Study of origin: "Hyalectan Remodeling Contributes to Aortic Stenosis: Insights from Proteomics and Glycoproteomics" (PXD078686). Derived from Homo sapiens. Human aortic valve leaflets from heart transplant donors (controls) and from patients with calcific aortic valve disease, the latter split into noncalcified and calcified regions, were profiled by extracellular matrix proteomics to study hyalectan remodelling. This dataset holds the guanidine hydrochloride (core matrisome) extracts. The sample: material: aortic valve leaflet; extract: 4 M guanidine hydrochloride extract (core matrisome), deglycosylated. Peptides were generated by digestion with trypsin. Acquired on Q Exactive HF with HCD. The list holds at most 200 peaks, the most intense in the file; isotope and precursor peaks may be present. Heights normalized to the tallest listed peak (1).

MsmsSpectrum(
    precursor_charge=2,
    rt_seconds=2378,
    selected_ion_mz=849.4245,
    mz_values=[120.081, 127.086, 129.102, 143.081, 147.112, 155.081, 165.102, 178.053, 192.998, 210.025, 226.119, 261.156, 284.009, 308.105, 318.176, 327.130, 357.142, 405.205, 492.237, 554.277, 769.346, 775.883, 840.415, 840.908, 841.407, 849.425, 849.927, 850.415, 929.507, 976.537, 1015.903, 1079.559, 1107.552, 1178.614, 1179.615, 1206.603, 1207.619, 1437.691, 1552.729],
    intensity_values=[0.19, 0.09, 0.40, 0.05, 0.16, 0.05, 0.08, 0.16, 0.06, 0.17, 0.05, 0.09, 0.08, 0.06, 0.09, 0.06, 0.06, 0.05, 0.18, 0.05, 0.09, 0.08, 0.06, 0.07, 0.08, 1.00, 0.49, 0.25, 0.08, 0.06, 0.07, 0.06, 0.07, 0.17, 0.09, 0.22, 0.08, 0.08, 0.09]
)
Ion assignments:
147.11 y1
261.16 y2
318.18 y3
405.21 y4
492.24 y5
929.51 y10
775.88 y15^2
308.11 b2
769.35 b6
1107.55 b10
554.28 b10^2
1206.60 b11
1437.69 b14
129.10 y1-H2O
1178.61 a11
840.42 parent-H2O^2
840.91 parent-NH3^2
849.43 parent^2
127.09 internal PG-CO
155.08 internal PG
226.12 internal PGA
120.08 F immonium
841.41 parent-NH3^2 13C
849.93 parent^2 13C
1179.62 a11 13C
Hits:
1) FC(cam)GTFRPGALVSSGNK - 0.99
Elemental formula: C74H116N22O22S
Intensity explained: 75%
Bonds covered: 9 of 15
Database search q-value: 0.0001
Taxon: Homo sapiens
Observed mass: 1696.834 Da